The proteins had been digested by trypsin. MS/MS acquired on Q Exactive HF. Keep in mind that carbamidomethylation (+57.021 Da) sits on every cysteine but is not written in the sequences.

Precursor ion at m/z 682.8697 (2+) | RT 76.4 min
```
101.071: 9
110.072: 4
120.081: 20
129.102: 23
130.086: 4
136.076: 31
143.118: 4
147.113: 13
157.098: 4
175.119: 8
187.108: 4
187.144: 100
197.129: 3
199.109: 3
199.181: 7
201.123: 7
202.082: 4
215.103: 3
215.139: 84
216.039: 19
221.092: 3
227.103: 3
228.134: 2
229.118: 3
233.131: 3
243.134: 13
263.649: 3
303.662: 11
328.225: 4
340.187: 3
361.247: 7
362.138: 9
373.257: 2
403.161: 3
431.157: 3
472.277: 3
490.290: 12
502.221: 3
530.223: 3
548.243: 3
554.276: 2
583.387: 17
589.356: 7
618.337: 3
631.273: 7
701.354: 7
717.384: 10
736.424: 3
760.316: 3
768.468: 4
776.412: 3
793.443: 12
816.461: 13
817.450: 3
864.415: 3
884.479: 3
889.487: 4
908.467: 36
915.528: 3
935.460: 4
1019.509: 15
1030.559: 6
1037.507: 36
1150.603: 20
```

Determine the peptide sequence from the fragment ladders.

A precursor at m/z 682.8697 with charge 2+ means a neutral mass of 1363.725 Da.

The y ladder begins at 19.018 (water plus a proton) and is read from the C-terminus:
y1 147.113: +128.095 = K
y3 361.247: +214.134 = perhaps L/I + T (order unknown)
y4 490.290: +129.043 = E
y5 589.356: +99.066 = V
y6 736.424: +147.068 = F
y7 793.443: +57.019 = G
y8 908.467: +115.024 = perhaps D
y9 1037.507: +129.040 = E
y10 1150.603: +113.096 = L/I
Step from the last y ion to MH+: 214.13 = perhaps L/I + T (order unknown)

Reading the b ions from the N-terminus, with a proton (1.007) as the start:
b2 215.139: +214.132 = perhaps L/I + T (order unknown)
b3 328.225: +113.086 = L/I

Combined: (214.132 Da)LE(115.024 Da)GFVE(214.134 Da)K. These steps give only the mass of each gap. Read L as L or I.

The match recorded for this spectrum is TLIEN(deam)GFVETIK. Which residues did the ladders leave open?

TL weighs 214.132, for the gap of 214.132.
N(deam) weighs 115.027, for the gap of 115.024.
TI weighs 214.132, for the gap of 214.134.
Peptide mass: 1363.723 Da (calculated).

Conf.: 99%
Fragment assignments:
| m/z | ion |
|---|---|
| 147.113 | y1 |
| 361.247 | y3 |
| 490.290 | y4 |
| 589.356 | y5 |
| 736.424 | y6 |
| 793.443 | y7 |
| 908.467 | y8 |
| 1037.507 | y9 |
| 1150.603 | y10 |
| 215.139 | b2 |
| 328.225 | b3 |
| 129.102 | y1-H2O |
| 130.086 | y1-NH3 |
| 472.277 | y4-H2O |
| 776.412 | y7-NH3 |
| 1019.509 | y9-H2O |
| 197.129 | b2-H2O |
| 554.276 | b5-H2O |
| 187.144 | a2 |
| 201.123 | int. VE-CO |
| 229.118 | int. VE |
| 243.134 | int. IE |
| 120.081 | immonium F |